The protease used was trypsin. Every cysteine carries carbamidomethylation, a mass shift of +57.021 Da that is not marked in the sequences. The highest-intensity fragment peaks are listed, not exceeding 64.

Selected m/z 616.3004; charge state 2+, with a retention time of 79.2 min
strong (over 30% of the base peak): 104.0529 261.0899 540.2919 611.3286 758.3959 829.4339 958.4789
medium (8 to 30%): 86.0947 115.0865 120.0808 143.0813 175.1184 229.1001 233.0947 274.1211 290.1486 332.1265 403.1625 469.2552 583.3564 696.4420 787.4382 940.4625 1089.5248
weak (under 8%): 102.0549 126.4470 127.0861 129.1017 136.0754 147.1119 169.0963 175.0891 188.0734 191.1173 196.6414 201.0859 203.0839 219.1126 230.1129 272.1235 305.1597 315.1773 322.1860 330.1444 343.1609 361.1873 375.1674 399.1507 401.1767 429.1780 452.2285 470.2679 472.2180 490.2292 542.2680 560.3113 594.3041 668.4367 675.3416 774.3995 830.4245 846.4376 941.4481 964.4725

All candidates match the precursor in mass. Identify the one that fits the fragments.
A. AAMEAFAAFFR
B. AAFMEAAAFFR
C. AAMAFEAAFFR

Candidate A.

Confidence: 0.99
Interpreted peaks:
  175.1184 y1 +R
  322.1860 y2 +F
  469.2552 y3 +F
  540.2919 y4 +A
  611.3286 y5 +A
  758.3959 y6 +F
  829.4339 y7 +A
  958.4789 y8 +E
  1089.5248 y9 +M
  143.0813 b2 +AA
  274.1211 b3 +M
  403.1625 b4 +E
  305.1597 y2-NH3
  452.2285 y3-NH3
  594.3041 y5-NH3
  940.4625 y8-H2O
  941.4481 y8-NH3
  115.0865 a2
  375.1674 a4
  175.0891 internal-AM-CO
  191.1173 internal-AF-CO
  201.0859 internal-EA
  203.0839 internal-AM
  219.1126 internal-AF
  233.0947 internal-ME-CO
  261.0899 internal-ME
  290.1486 internal-AFA
  332.1265 internal-AME
  361.1873 internal-AFAA
  102.0549 E immonium
  104.0529 M immonium
  120.0808 F immonium